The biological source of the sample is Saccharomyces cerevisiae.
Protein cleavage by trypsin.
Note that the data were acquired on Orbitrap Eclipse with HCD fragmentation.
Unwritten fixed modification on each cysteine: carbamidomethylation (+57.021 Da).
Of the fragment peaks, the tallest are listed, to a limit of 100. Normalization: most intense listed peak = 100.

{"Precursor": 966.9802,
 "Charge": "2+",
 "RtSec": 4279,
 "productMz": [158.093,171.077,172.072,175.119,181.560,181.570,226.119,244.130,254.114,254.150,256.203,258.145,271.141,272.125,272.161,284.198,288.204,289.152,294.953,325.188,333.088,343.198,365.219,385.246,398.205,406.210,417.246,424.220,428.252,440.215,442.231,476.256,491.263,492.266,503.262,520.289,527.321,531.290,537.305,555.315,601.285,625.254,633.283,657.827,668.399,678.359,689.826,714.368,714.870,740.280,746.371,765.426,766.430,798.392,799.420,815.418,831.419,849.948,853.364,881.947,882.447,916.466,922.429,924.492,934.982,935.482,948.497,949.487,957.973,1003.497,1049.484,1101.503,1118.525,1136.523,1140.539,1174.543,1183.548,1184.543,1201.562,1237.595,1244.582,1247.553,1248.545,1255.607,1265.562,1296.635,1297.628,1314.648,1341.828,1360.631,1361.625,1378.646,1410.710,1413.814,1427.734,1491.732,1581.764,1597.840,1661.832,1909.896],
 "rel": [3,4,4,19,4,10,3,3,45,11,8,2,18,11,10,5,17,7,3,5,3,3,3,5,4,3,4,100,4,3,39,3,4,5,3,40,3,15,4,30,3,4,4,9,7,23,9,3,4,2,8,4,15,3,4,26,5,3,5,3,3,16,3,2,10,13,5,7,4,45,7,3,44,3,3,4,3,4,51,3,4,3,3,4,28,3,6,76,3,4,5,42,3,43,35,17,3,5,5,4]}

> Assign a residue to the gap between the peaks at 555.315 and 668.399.
The gap comes to 113.084. The residue that fits is leucine or isoleucine (L/I), residue mass 113.084.

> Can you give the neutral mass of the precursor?
M = (m/z − 1.00728) × 2 = 1931.946 Da.

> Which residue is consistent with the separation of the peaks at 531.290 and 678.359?
Gap 147.069: phenylalanine (F), residue mass 147.068.

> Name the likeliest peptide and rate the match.
(+42.01)-GATK(+42.01)ILM(+15.99)DSTHFNEIR (firm)

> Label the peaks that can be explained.
175.119 y1+; 288.204 y2+; 417.246 y3+; 531.290 y4+; 678.359 y5+; 916.466 y7+; 1003.497 y8+; 1265.562 y10+; 633.283 y10++; 1378.646 y11+; 689.826 y11++; 1491.732 y12+; 746.371 y12++; 1661.832 y13+; 831.419 y13++; 881.947 y14++; 171.077 b2+; 272.125 b3+; 442.231 b4+; 555.315 b5+; 668.399 b6+; 1255.607 b11+; 158.093 y1-NH3+; 1201.562 y10-CH4SO+; 1247.553 y10-H2O+; 1248.545 y10-NH3+; 601.285 y10-CH4SO++; 1314.648 y11-CH4SO+; 1360.631 y11-H2O+; 1361.625 y11-NH3+; 657.827 y11-CH4SO++; 1427.734 y12-CH4SO+; 714.368 y12-CH4SO++; 1597.840 y13-CH4SO+; 799.420 y13-CH4SO++; 849.948 y14-CH4SO++; 254.114 b3-H2O+; 424.220 b4-H2O+; 537.305 b5-H2O+; 1237.595 b11-H2O+; 1581.764 b14-CH4SO+; 244.130 a3+; 527.321 a5+; 934.982 p-CH4SO++; 957.973 p-H2O++; 254.150 internal TK(+42.01)-H2O; 256.203 internal K(+42.01)I-CO; 272.161 internal TK(+42.01); 284.198 internal K(+42.01)I; 325.188 internal ATK(+42.01)-H2O; 343.198 internal ATK(+42.01); 385.246 internal TK(+42.01)I; 714.870 y12-CH4SO++ 13C; 882.447 y14++ 13C; 935.482 p-CH4SO++ 13C

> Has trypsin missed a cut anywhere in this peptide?
No.